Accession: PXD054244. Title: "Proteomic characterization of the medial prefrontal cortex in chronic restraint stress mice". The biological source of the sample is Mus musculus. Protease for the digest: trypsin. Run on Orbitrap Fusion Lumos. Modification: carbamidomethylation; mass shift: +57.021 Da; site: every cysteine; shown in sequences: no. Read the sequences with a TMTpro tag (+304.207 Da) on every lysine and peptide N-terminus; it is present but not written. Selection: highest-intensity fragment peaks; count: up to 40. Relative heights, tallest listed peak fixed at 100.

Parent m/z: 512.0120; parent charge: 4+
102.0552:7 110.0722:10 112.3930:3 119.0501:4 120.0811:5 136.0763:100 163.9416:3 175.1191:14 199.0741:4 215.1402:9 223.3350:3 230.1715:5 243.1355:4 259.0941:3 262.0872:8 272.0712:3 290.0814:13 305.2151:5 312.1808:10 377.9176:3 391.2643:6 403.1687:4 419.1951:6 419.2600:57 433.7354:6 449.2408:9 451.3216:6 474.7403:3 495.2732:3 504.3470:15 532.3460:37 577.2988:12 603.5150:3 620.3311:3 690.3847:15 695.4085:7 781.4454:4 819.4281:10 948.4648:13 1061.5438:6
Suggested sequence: NLYCELEELQHHR, probability 99%
Monoisotopic mass: 2044.0121 Da; Share of listed intensity explained: 86%; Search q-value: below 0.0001; Protein's organism: Mus musculus; Stretches of unproven order: C4-E5
Identified fragments: Y immonium (136.0763) | b1 (419.2600) | b2 (532.3460) | a2 (504.3470) | y5 (690.3847) | y1 (175.1191) | y7 (948.4648) | int. CE (290.0814) | y4 (577.2988) | y6 (819.4281) | y2 (312.1808) | H immonium (110.0722) | y3 (449.2408) | int. EL-CO (215.1402) | int. CE-CO (262.0872) | E immonium (102.0552) | b3 (695.4085) | a1 (391.2643) | y8 (1061.5438) | tag ion (305.2151) | int. CEL (403.1687) | int. EL (243.1355) | int. EE (259.0941) | y7++ (474.7403) | int. CE-H2O (272.0712)